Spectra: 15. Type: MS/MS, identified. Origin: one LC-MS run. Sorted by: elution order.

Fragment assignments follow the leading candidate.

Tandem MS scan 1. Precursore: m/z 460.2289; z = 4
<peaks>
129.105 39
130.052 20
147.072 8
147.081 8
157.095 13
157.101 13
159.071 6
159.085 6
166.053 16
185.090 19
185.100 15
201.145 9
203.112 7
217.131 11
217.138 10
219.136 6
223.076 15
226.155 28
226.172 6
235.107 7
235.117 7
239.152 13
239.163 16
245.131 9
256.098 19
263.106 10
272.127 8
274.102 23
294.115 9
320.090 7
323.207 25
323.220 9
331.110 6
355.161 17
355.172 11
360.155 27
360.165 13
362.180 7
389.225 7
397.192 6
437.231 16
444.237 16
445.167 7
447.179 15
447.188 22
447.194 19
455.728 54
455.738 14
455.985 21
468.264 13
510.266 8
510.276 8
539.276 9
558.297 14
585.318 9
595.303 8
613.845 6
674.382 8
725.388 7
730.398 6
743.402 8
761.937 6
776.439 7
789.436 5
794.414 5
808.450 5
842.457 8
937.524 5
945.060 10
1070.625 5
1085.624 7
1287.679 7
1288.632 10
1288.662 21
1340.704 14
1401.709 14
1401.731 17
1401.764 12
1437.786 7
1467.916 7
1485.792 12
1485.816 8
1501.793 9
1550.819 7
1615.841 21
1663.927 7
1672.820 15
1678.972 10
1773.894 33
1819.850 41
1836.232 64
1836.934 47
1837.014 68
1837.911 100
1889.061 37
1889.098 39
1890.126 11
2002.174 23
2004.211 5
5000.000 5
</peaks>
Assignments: 166.053 (y1), 223.076 (y2), 185.090 (b2), 447.188 (b4), 595.303 (b11++), 397.192 (b11+++), 1288.632 (b12), 1401.731 (b13), 1615.841 (b15), 539.276 (b15+++), 1672.820 (b16), 558.297 (b16+++), 274.102 (y3-CH4SO), 320.090 (y3-H2O), 157.095 (a2), 455.728 (precursor-H2O++++)
Assignment: SPFDPAHKHTAVLVDGM[Oxidation]
Posterior probability: 90%

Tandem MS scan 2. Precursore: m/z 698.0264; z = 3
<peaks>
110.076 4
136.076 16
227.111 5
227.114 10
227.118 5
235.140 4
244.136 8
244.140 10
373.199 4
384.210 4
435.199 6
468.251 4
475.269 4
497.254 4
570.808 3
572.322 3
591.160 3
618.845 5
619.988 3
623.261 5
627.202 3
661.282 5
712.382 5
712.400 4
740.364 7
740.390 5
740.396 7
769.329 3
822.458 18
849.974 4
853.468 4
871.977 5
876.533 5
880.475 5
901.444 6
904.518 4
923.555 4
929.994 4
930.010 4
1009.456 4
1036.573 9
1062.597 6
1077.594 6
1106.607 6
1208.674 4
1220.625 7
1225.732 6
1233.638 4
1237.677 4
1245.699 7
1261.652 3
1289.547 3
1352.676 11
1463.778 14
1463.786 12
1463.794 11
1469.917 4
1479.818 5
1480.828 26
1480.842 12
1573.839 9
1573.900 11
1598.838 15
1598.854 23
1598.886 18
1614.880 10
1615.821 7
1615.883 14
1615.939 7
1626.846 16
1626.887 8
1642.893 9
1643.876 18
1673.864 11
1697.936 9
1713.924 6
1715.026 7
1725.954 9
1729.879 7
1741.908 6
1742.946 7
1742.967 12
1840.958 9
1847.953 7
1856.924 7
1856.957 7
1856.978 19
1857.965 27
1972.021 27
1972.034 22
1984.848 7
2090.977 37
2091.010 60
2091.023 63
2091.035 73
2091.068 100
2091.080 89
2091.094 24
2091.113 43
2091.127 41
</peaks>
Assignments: 1352.676 (y12), 244.140 (b2), 740.390 (b7), 570.808 (b10++), 712.400 (b13++), 1480.828 (b14), 1643.876 (b15), 822.458 (b15++), 1742.946 (b16), 871.977 (b16++), 1857.965 (b17), 227.114 (b2-NH3), 618.845 (b11-NH3++), 1463.786 (b14-NH3), 1626.846 (b15-NH3), 1840.958 (b17-NH3), 712.382 (a7), 1615.883 (a15), 136.076 (Imm-Y)
Assignment: SRPGRGEPRFIAVGYVDDT
Posterior probability: 90%

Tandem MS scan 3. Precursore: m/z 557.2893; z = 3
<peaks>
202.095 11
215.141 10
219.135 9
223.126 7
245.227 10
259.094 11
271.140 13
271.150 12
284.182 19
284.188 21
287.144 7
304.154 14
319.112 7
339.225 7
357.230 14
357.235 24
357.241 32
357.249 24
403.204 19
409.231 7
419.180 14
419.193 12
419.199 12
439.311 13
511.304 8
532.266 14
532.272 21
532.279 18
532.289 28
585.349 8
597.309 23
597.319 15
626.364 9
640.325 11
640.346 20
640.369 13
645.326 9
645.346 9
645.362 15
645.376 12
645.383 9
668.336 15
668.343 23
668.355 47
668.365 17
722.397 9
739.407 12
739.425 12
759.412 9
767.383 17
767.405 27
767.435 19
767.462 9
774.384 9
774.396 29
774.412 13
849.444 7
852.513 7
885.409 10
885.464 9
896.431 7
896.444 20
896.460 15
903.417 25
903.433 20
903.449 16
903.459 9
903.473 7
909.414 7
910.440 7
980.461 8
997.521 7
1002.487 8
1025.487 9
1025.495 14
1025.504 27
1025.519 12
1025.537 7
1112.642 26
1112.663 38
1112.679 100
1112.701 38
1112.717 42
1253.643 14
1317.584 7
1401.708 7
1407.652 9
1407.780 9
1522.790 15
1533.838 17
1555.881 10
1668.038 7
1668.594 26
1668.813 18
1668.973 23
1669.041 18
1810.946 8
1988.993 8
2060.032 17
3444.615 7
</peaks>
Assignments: 419.193 (y3), 532.272 (y4), 645.362 (y5), 774.396 (y6), 903.449 (y7), 597.309 (b6), 668.343 (b7), 767.405 (b8), 896.460 (b9), 1025.504 (b10), 1522.790 (b14), 739.425 (a8)
Assignment: RAQSPGAVEEILDRE
Posterior probability: 90%

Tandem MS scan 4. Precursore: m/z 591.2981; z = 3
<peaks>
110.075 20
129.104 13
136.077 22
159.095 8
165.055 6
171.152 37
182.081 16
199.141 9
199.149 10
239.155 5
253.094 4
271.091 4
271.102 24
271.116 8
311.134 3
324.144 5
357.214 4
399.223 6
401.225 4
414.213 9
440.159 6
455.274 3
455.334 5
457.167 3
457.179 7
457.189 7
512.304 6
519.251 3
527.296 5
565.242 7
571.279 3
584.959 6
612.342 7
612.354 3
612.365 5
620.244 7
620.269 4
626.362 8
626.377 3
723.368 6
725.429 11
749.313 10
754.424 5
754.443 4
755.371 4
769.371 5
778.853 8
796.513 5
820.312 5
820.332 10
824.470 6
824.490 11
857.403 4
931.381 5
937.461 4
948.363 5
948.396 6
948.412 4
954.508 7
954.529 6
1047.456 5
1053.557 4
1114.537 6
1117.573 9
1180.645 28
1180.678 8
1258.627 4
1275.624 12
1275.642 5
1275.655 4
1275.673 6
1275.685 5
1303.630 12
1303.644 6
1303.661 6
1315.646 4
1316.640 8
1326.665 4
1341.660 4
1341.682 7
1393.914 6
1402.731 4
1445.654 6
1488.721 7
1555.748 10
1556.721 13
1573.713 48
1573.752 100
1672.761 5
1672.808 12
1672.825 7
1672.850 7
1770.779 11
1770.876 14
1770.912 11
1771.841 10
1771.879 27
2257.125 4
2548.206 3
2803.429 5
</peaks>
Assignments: 271.102 (y2), 457.179 (y3), 620.244 (y4), 820.332 (y6), 948.396 (y7), 1047.456 (y8), 1316.640 (y10), 1445.654 (y11), 1573.752 (y12), 1672.808 (y13), 199.141 (b2), 612.342 (b5), 725.429 (b6), 824.490 (b7), 512.304 (b9++), 253.094 (y2-H2O), 1555.748 (y12-H2O), 1556.721 (y12-NH3), 778.853 (y12-NH3++), 171.152 (a2), 1771.879 (precursor), 527.296 (internal QERL), 136.077 (Imm-Y)
Assignment: VVQERLVQAEYWHD
Posterior probability: 99%

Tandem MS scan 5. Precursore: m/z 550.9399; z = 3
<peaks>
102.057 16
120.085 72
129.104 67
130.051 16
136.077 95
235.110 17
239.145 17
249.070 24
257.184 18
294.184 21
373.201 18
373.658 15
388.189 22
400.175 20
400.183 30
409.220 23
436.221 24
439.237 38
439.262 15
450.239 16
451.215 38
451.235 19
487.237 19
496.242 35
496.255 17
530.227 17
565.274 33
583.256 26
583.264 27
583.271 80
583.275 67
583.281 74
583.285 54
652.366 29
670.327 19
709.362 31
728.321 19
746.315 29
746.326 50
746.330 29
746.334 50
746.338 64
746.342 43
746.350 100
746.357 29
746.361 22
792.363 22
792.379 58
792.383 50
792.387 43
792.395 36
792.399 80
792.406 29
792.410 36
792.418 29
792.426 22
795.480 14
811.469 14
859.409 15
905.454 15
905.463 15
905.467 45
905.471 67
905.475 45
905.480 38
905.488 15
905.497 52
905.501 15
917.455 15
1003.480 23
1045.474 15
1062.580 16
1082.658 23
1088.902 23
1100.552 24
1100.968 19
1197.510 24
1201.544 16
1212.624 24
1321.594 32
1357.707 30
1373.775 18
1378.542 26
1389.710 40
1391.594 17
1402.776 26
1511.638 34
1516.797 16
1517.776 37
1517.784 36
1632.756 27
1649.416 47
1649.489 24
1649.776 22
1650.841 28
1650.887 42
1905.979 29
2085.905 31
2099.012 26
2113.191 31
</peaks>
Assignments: 294.184 (y2), 496.242 (y4), 583.271 (y5), 746.334 (y6), 859.409 (y7), 487.237 (y8++), 235.110 (b2), 450.239 (b4), 792.387 (b7), 905.471 (b8), 728.321 (y6-H2O), 388.189 (b7-NH3++), 136.077 (Imm-Y)
Assignment: FSSKLDNIYSSDKF
Posterior probability: 99%

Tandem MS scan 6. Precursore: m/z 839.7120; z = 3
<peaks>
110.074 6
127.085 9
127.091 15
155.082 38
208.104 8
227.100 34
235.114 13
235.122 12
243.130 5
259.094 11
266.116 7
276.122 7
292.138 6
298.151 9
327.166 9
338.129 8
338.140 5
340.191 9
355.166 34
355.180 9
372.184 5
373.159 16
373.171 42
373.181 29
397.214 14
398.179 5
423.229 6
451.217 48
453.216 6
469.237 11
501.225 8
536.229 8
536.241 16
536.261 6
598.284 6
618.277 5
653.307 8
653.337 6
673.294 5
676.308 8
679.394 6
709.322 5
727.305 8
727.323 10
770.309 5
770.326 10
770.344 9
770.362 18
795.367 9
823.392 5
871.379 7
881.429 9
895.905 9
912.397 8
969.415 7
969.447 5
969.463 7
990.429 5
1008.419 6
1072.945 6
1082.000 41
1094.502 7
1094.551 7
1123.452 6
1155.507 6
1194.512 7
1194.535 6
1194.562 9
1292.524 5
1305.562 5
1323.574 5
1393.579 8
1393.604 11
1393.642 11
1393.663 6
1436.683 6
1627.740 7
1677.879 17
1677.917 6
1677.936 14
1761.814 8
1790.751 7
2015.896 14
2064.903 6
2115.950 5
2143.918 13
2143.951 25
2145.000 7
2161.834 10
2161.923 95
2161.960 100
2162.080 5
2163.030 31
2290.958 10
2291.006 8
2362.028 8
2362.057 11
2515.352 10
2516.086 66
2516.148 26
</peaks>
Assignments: 276.122 (y2), 373.171 (y3), 536.241 (y4), 673.294 (y5), 770.344 (y6), 871.379 (y7), 1194.512 (y10), 912.397 (y15++), 1082.000 (y18++), 155.082 (b2), 355.166 (b4), 823.392 (b8), 1194.562 (b11), 1323.574 (b12), 259.094 (y2-NH3), 990.429 (y8-H2O), 208.104 (b3-H2O), 1305.562 (b12-H2O), 127.085 (a2), 327.166 (a4), 340.191 (internal PEL), 501.225 (internal ELEE), 727.323 (internal PELEEE), 110.074 (Imm-H)
Assignment: GPAEPELEEELEADHTPHYPEQ
Posterior probability: 99%

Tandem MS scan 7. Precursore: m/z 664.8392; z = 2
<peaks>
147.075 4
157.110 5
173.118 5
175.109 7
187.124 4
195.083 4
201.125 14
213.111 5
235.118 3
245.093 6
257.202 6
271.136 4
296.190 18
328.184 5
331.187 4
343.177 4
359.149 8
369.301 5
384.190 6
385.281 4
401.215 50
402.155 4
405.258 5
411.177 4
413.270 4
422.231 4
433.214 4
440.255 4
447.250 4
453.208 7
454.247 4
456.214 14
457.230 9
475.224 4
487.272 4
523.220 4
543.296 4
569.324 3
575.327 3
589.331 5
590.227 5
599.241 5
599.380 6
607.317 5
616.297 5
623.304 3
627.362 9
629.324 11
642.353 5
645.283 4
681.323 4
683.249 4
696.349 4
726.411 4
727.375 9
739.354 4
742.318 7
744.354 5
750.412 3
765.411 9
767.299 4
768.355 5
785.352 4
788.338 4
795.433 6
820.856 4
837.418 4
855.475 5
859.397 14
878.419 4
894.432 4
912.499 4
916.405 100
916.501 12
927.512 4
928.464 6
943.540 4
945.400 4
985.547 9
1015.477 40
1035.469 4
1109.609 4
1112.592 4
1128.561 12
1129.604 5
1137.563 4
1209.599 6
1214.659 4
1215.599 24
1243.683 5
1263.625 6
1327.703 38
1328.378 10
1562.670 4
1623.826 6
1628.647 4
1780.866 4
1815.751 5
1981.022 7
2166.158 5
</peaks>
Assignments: 401.215 (y3), 629.324 (y5), 744.354 (y6), 916.405 (y8), 1015.477 (y9), 1128.561 (y10), 1215.599 (y11), 201.125 (b2), 413.270 (b4), 928.464 (b9), 157.110 (y1-H2O), 384.190 (y3-NH3), 795.433 (b8-H2O), 385.281 (a4)
Assignment: ISLVGDDLDPER
Posterior probability: 99%

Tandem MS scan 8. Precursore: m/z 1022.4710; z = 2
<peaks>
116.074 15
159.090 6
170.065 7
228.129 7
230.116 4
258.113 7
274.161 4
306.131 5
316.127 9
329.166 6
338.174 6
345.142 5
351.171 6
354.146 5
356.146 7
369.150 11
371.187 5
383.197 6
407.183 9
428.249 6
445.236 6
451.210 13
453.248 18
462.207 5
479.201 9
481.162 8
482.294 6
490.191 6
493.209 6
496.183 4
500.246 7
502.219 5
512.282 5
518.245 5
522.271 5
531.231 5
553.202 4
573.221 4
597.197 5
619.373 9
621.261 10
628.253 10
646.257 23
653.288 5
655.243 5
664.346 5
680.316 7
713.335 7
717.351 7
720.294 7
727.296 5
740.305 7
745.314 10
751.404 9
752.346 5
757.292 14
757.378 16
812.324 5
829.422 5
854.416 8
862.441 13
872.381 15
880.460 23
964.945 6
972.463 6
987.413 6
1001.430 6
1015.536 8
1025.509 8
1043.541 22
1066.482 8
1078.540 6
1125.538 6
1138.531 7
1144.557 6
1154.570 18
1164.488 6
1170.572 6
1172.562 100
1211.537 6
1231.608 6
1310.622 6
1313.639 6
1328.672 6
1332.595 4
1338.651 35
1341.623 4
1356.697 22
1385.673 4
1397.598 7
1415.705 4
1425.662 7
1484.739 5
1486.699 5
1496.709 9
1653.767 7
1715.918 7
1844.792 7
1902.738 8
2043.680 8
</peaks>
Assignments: 502.219 (y4), 872.381 (y7), 1001.430 (y8), 1164.488 (y9), 428.249 (b4), 751.404 (b7), 880.460 (b8), 1043.541 (b9), 522.271 (b9++), 1172.562 (b10), 964.945 (b16++), 356.146 (y3-NH3), 862.441 (b8-H2O), 1025.509 (b9-H2O), 1154.570 (b10-H2O), 1338.651 (b12-H2O), 1653.767 (b14-H2O), 354.146 (internal HSE), 159.090 (Imm-W)
Assignment: VTLNVHSEYEPSWEEQP
Posterior probability: 90%

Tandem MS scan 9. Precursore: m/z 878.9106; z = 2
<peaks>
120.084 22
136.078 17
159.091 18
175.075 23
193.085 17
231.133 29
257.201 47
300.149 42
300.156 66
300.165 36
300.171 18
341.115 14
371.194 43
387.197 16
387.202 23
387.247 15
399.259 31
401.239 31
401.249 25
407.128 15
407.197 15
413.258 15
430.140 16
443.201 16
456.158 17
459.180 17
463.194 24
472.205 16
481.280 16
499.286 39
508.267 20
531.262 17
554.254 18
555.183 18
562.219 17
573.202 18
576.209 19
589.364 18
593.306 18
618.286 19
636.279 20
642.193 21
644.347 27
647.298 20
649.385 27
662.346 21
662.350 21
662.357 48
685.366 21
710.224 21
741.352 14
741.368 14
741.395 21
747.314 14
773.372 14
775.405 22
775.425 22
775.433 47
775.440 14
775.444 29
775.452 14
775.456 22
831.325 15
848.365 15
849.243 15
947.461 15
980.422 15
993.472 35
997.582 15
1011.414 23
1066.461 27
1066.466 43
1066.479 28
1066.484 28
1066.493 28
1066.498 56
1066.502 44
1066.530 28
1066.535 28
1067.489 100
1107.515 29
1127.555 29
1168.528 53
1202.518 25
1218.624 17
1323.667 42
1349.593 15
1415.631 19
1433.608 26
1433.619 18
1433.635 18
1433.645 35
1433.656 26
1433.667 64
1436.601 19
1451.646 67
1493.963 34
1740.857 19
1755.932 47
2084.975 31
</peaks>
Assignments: 193.085 (y2), 300.156 (b3), 371.194 (b4), 499.286 (b5), 662.350 (b6), 775.433 (b7), 993.472 (b9), 1107.515 (b10), 554.254 (b10++), 618.286 (b11++), 1451.646 (b13), 747.314 (y7-NH3), 481.280 (b5-H2O), 644.347 (b6-H2O), 1433.635 (b13-H2O), 136.078 (Imm-Y)
Assignment: ADLAKYICDNQDTISS
Posterior probability: 99%

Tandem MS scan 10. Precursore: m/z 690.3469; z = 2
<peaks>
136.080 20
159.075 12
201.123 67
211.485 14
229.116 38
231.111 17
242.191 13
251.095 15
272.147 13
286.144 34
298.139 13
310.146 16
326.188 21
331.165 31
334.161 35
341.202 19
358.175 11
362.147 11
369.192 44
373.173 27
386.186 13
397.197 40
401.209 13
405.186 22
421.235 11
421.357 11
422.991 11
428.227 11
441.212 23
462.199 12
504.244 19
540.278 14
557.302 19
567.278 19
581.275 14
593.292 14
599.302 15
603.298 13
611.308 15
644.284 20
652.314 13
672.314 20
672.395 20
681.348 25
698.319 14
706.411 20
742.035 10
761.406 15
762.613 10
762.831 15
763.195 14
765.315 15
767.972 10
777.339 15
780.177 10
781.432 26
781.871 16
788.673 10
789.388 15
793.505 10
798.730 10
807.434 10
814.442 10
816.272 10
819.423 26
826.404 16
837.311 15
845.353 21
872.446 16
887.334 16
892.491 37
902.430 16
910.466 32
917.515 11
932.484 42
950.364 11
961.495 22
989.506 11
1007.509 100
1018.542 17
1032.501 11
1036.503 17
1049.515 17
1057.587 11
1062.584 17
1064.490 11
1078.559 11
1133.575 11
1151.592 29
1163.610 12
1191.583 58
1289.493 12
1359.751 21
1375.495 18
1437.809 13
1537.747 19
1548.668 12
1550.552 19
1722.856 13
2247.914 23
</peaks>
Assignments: 326.188 (y3), 441.212 (y4), 540.278 (y5), 611.308 (y6), 781.432 (y8), 910.466 (y9), 1007.509 (y10), 1151.592 (y12), 229.116 (b2), 286.144 (b3), 373.173 (b4), 1191.583 (b12), 989.506 (y10-H2O), 1133.575 (y12-H2O), 567.278 (y12-H2O++), 1036.503 (b11-H2O), 201.123 (a2), 681.348 (precursor-H2O++)
Assignment: DLGSPEGIAVDHLG
Posterior probability: 99%

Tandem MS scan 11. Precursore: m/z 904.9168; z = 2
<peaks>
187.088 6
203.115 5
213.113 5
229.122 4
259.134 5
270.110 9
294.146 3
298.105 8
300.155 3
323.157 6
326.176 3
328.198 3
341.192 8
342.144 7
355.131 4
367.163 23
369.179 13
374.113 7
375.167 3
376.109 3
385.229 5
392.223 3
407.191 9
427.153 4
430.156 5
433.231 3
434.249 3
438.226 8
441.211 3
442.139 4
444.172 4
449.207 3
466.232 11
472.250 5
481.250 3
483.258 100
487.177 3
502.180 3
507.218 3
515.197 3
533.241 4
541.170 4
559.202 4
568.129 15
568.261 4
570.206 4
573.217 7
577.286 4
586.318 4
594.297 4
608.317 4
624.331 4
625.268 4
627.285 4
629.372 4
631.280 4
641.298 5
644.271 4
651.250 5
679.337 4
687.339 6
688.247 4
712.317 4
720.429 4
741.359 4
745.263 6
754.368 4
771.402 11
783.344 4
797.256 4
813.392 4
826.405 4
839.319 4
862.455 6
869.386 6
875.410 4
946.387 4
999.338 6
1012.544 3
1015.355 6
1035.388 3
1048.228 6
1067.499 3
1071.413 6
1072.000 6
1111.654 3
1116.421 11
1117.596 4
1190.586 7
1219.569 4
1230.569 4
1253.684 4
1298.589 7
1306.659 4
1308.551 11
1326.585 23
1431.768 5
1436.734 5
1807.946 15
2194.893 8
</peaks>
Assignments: 483.258 (y5), 502.180 (b5), 573.217 (b6), 745.263 (b8), 1116.421 (b11), 1326.585 (b13), 298.105 (b3-H2O), 355.131 (b4-H2O), 1308.551 (b13-H2O), 270.110 (internal PGD), 367.163 (internal PPGD)
Assignment: GEEGEAGDEELPLPPGDV-[Amidated]
Posterior probability: 90%

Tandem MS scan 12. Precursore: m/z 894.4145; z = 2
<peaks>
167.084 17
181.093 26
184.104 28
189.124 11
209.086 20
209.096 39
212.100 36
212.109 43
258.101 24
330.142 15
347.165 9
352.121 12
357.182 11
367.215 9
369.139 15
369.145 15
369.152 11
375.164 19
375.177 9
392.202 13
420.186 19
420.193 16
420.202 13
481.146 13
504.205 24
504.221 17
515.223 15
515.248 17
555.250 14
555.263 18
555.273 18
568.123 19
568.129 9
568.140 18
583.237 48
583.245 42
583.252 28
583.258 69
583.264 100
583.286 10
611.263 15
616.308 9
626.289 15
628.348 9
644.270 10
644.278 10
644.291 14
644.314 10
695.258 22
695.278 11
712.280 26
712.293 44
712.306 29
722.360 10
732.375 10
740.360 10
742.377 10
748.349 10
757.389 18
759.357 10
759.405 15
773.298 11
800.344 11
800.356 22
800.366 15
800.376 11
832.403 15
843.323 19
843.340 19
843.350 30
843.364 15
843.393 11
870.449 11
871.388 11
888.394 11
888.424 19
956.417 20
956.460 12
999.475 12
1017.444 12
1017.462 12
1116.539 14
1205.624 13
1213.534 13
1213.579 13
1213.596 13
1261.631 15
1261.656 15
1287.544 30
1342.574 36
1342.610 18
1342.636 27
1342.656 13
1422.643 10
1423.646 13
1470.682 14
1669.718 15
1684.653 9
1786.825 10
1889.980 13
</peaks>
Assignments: 189.124 (y2), 832.403 (y7), 209.096 (b2), 420.186 (b4), 583.252 (b5), 712.293 (b6), 843.340 (b7), 956.417 (b8), 1213.534 (b10), 1342.610 (b11), 1470.682 (b12), 800.356 (b13++), 695.258 (b6-NH3)
Assignment: [Gln->pyro-Glu]-QPPNYEMLKEEQEVA
Posterior probability: 99%

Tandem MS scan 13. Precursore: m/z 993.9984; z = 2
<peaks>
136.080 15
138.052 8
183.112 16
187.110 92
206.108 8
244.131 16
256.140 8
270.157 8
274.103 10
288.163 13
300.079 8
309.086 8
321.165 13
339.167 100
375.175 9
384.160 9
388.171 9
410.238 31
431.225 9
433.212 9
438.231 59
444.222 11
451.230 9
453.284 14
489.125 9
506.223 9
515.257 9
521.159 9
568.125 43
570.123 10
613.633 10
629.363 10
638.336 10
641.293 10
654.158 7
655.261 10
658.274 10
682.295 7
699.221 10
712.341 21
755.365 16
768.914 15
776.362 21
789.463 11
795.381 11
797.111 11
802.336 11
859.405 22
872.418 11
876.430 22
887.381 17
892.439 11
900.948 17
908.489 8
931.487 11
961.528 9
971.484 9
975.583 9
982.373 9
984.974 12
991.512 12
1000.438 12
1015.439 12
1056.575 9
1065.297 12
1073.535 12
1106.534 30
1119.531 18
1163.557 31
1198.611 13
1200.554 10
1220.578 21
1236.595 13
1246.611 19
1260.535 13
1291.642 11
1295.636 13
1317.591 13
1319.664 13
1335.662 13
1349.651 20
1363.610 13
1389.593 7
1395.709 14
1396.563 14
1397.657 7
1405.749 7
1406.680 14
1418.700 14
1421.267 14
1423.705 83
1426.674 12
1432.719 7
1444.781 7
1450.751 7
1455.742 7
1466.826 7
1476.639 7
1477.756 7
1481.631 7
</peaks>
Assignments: 187.110 (y2), 288.163 (y3), 451.230 (y4), 1106.534 (y9), 1349.651 (y11), 339.167 (b3), 438.231 (b4), 1295.636 (b11), 1423.705 (b12), 712.341 (b12++), 900.948 (b15++), 433.212 (y4-H2O), 1406.680 (b12-NH3), 892.439 (b15-NH3++), 183.112 (a2), 984.974 (precursor-H2O++)
Assignment: [Gln->pyro-Glu]-QVQVVTQDEREQLYTPA
Posterior probability: 90%

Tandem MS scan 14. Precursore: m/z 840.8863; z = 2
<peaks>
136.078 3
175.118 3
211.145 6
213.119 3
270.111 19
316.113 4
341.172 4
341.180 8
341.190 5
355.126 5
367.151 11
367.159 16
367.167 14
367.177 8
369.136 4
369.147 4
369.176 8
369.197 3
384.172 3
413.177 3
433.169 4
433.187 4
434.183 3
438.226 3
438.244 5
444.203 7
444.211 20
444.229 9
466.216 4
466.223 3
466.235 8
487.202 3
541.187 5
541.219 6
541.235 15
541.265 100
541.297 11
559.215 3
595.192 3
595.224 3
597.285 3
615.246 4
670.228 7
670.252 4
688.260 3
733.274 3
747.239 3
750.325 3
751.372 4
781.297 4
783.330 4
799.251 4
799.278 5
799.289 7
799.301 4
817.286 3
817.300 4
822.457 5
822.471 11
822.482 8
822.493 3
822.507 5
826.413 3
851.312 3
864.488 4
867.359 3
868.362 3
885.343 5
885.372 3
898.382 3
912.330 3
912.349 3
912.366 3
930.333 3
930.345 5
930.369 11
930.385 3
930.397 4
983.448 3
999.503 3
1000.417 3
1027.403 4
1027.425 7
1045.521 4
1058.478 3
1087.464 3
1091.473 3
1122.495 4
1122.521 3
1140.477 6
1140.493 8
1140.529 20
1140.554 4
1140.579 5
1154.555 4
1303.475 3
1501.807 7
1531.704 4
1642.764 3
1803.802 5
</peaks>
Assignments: 444.211 (y5), 541.265 (y6), 864.488 (y9), 316.113 (b3), 817.286 (b8), 930.369 (b9), 1027.425 (b10), 1140.493 (b11), 369.136 (b4-H2O), 541.187 (b6-H2O), 670.228 (b7-H2O), 799.278 (b8-H2O), 912.366 (b9-H2O), 1122.495 (b11-H2O), 270.111 (internal PGD), 367.159 (internal PPGD), 369.176 (internal PGDV), 487.202 (internal DEEL)
Assignment: EGEAGDEELPLPPGDVG
Posterior probability: 90%

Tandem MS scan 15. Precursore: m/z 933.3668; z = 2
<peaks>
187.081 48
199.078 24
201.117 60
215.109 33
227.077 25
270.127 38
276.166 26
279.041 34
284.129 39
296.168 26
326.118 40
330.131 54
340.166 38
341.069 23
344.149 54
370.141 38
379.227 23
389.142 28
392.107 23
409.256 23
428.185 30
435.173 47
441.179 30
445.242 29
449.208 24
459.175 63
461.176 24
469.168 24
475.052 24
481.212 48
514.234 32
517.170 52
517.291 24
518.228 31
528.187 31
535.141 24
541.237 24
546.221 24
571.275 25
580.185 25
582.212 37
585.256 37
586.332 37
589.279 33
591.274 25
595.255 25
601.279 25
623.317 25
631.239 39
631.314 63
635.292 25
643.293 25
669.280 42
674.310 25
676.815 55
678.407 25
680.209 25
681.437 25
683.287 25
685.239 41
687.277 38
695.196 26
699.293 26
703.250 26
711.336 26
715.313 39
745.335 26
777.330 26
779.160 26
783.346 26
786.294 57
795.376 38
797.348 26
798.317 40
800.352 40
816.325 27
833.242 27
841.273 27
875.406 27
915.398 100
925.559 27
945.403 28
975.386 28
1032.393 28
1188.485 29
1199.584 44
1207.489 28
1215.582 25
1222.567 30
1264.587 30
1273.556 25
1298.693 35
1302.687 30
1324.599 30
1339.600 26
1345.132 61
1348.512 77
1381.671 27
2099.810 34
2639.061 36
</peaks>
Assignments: 435.173 (y4), 344.149 (b3), 459.175 (b4), 687.277 (b6), 816.325 (b7), 915.398 (b8), 1032.393 (y9-H2O), 669.280 (b6-H2O), 798.317 (b7-H2O)
Assignment: DLDDVEEVEEEETGEE
Posterior probability: 90%

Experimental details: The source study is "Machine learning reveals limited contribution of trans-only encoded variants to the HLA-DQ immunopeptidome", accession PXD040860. Sample: Homo sapiens. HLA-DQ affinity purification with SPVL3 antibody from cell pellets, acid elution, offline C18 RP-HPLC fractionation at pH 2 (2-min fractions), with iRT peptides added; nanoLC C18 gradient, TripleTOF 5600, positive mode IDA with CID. The peptides went into the measurement without being digested by a protease. Measured on TripleTOF 5600.